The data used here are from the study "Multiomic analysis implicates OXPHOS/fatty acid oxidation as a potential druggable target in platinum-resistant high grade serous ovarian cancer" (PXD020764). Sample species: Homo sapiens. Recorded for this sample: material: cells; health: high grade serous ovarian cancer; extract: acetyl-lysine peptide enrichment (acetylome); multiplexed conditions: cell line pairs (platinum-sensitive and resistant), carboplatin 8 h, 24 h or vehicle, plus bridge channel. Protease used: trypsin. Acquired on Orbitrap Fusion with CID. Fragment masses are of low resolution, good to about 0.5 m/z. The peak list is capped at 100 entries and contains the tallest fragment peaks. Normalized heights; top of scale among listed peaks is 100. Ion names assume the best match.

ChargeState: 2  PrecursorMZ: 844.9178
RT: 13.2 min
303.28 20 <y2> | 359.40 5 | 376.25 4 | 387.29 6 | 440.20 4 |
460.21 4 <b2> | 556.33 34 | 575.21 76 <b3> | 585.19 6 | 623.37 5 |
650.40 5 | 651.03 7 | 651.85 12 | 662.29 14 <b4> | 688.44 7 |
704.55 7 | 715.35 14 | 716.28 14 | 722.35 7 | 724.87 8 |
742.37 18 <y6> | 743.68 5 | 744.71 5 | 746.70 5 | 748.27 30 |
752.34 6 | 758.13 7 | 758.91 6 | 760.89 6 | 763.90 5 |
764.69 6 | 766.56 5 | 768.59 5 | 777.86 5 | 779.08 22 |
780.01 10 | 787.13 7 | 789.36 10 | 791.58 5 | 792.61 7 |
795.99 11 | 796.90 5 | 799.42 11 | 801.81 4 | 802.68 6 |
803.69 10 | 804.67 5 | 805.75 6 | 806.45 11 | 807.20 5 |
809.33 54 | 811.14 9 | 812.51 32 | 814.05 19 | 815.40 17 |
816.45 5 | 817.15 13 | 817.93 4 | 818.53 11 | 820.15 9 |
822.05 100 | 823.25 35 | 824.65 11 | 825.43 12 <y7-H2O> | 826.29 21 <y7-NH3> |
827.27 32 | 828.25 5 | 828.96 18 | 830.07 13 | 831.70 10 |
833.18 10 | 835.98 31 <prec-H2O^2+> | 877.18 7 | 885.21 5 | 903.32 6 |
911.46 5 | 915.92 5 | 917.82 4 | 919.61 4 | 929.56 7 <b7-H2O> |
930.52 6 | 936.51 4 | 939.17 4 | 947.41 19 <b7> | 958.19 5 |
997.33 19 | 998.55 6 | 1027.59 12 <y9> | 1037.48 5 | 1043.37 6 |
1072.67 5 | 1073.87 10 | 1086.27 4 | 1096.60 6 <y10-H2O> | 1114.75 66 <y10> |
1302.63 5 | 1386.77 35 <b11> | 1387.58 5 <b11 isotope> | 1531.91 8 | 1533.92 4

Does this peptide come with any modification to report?
Yes. Modification entry: a TMT 6/10/11-plex tag on the N-terminus and acetylation on K10.

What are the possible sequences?
[TMT6plex]-ETDSPSTPGK[Acetyl]DQR
Confidence: almost certain, 99%
Runners-up: n/a

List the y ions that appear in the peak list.
y2, y6, y9 and y10.

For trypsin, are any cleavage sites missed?
Count: 0.